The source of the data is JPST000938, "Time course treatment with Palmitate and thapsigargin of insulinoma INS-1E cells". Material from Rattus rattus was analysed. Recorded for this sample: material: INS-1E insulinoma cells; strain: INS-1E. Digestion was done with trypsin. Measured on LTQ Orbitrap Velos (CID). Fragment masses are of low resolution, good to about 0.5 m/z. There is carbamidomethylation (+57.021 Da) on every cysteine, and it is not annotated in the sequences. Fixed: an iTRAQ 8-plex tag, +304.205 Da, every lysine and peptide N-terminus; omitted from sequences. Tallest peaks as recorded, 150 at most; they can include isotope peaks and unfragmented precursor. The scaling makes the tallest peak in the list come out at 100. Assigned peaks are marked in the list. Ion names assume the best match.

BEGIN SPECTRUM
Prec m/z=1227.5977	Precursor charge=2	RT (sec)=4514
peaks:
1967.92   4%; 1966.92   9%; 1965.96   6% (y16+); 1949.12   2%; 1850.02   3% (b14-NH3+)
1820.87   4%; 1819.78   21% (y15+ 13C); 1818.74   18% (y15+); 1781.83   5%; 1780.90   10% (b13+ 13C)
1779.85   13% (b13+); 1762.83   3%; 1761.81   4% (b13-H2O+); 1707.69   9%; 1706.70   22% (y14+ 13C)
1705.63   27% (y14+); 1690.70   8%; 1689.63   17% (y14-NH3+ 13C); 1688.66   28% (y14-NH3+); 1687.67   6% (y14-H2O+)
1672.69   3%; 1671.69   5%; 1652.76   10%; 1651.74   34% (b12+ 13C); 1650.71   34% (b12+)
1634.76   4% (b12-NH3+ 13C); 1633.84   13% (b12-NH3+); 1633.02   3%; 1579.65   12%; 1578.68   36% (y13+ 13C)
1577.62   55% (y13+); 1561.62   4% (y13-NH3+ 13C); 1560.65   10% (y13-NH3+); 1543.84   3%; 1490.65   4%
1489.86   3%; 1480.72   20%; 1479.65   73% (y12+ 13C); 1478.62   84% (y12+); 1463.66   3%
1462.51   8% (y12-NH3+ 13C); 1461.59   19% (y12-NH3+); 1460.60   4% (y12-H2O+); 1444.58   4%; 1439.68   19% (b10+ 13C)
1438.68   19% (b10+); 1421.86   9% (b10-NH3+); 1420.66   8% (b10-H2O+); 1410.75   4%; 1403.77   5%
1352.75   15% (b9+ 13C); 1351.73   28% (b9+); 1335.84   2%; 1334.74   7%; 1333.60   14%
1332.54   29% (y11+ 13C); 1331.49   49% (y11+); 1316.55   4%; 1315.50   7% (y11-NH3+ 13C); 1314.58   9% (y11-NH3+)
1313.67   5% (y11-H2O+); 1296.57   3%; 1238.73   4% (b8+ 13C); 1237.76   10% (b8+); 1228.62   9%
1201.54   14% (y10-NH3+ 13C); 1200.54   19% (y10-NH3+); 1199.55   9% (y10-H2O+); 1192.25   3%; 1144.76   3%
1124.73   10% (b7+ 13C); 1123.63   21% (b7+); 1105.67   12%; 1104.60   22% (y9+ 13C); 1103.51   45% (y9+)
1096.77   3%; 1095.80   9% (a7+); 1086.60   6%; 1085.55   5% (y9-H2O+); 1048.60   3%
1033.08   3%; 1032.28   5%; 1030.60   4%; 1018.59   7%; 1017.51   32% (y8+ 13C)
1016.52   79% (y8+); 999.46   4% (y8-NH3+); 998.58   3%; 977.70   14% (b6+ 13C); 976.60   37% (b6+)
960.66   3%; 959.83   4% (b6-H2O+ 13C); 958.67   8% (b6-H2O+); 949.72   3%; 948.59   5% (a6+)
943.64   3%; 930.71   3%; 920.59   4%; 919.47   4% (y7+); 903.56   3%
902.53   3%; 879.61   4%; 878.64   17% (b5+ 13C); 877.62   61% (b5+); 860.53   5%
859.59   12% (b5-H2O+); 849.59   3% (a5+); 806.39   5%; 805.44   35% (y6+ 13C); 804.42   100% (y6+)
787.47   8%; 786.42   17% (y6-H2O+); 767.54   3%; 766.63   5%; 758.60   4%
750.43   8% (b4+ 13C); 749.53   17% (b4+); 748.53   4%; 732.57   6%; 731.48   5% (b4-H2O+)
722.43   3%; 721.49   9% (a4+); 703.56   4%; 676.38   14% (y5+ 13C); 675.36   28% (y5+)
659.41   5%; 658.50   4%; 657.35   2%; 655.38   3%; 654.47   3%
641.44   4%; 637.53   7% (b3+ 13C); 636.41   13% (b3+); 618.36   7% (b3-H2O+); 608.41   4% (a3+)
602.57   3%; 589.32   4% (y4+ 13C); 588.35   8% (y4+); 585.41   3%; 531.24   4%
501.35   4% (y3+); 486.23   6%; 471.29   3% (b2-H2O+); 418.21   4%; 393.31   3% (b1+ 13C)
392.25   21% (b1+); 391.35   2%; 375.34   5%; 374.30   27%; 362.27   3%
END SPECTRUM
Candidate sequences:
1. SPFLQVFNNSPDESSYYR: almost certain, 99%
Formula: C104[13C]7H160N27[15N]O35 | Monoisotopic mass: 2453.1806 Da | Error: +0.1 ppm | Share of listed intensity explained: 81% | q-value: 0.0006 | Order not fixed by the main ion series: Y16-R18